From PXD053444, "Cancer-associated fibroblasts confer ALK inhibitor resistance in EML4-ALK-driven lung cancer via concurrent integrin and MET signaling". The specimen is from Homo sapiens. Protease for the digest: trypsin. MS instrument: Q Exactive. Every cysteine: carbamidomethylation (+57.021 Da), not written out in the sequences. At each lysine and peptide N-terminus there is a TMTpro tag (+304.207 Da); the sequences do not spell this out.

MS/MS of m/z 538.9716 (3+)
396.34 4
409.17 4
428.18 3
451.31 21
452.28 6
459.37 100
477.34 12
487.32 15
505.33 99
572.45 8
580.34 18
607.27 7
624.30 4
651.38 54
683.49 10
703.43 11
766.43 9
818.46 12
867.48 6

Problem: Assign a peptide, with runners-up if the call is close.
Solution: FQAPTGEEK
Assignment confidence: 99%

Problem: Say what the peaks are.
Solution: y1 451.31, b1 452.28, b2 580.34, b3 651.38, y4 766.43, y5 867.48

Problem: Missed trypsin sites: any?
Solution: Missed sites: 0.

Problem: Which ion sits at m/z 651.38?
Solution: The peak at m/z 651.38 comes from b3, that is, the first 3 residues (FQA), charge 1+.

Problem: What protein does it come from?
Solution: Pleckstrin homology domain-containing family O member 2 (PLEKHO2, Q8TD55), residues 99 to 107.